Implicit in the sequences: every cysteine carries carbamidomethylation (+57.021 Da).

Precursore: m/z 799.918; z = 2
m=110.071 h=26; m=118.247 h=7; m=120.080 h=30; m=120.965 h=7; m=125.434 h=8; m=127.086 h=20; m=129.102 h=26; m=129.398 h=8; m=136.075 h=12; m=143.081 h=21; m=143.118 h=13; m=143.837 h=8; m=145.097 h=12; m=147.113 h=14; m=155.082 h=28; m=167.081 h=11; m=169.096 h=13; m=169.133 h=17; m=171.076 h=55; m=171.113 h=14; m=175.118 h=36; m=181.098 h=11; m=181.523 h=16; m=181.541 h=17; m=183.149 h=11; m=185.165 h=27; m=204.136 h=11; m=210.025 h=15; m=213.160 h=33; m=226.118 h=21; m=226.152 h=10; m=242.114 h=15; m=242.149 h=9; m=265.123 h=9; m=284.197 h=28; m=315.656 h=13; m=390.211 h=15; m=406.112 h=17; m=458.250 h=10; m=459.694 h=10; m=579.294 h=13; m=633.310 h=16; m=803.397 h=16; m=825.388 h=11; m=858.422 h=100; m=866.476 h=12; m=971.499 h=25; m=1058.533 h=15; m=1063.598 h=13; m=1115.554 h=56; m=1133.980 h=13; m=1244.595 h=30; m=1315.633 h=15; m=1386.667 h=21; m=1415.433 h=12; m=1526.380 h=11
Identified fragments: 175.118: y1; 185.165: a2; 213.160: b2; 226.118: internal GPA; 242.149: internal VAA; 284.197: b3; 390.211: y4; 633.310: y6; 858.422: y9; 971.499: y10; 1058.533: y11; 1115.554: y12; 1244.595: y13; 1315.633: y14; 1386.667: y15
Suggested sequence: LVAAEGSLGPAGWSAGR, high
Mods: none
Monoisotopic mass: 1597.8213 Da
Matched intensity: 42%
Bond coverage: 10 of 16
Protein match: Selenide, water dikinase 2 (Sephs2, P97364)
Protein positions: 17-33
Taxon: Mus musculus
Neutral mass: 1597.821 Da
Stretches of unproven order: L1-V2, G9-A11, G12-W13, S14-G16

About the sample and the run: The sample is from Mus musculus. The sample: material: liver extracellular matrix scaffold; genotype: wild type (Mfap2+/+ littermate); treatment: carbon tetrachloride (CCl4) injection; time: 8 weeks of CCl4; extract: decellularized insoluble matrix, in-solution digest. Enzyme: trypsin. Mass spectrometer LTQ Orbitrap Elite, fragmentation HCD.